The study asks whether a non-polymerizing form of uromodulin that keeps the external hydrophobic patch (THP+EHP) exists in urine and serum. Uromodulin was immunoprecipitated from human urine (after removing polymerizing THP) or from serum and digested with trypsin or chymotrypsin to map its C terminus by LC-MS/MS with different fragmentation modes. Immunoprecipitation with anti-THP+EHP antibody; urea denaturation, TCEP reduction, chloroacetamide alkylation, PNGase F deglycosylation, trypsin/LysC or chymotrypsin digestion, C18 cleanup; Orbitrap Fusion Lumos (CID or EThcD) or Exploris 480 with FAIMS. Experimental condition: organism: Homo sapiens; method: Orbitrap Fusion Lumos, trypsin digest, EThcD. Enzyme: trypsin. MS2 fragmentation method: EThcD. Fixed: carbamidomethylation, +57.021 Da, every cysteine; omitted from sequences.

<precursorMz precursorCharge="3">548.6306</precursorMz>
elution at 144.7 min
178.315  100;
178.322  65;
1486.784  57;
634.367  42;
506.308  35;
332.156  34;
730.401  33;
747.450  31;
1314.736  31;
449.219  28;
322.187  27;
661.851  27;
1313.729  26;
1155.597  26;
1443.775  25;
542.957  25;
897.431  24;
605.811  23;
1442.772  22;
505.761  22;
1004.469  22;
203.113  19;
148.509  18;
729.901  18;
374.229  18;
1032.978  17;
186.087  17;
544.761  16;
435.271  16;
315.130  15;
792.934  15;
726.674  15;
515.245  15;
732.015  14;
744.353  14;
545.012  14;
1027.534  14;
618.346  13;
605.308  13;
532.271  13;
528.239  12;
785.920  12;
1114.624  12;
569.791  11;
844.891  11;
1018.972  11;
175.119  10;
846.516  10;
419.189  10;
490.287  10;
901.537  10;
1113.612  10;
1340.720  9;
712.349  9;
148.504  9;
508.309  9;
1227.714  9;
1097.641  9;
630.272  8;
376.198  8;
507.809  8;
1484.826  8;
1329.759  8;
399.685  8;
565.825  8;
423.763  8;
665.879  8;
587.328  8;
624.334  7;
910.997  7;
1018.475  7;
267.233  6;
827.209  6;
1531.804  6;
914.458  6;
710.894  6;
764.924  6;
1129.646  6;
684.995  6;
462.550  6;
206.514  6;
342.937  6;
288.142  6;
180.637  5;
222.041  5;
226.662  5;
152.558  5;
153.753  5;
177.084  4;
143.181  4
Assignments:
175.12 → y1 +R
322.19 → y2 +F
435.27 → y3 +L
506.31 → y4 +A
634.37 → y5 +Q
747.45 → y6 +L
374.23 → y6++
846.52 → y7 +V
423.76 → y7++
507.81 → y9++ +PA
1329.76 → y12 +SID
729.90 → y13++ +E
490.29 → z4
618.35 → z5 +Q
901.54 → z8 +AVL
1113.61 → z10 +DP
1313.73 → z12 +SI
1442.77 → z13 +E
785.92 → z14++ +Q
186.09 → b2 +GQ
315.13 → b3 +E
515.25 → b5 +SI
630.27 → b6 +D
897.43 → b9 +PAV
203.11 → c2 +GQ
332.16 → c3 +E
419.19 → c4 +S
532.27 → c5 +I
744.35 → c7 +DP
914.46 → c9 +AV
1027.53 → c10 +L
1155.60 → c11 +Q
1486.78 → c14 +ALF
1114.62 → z10+H
1227.71 → z11+H
1314.74 → z12+H
1443.78 → z13+H
542.96 → parent-NH3+++
508.31 → y9++ isotope
ID: GQESIDPAVLQALFR, very strong
PTMs: none
Calculated mass: 1642.8679 Da
Share of listed intensity explained: 51%
Bonds covered: 14 of 14
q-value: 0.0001
Stretches of unproven order: none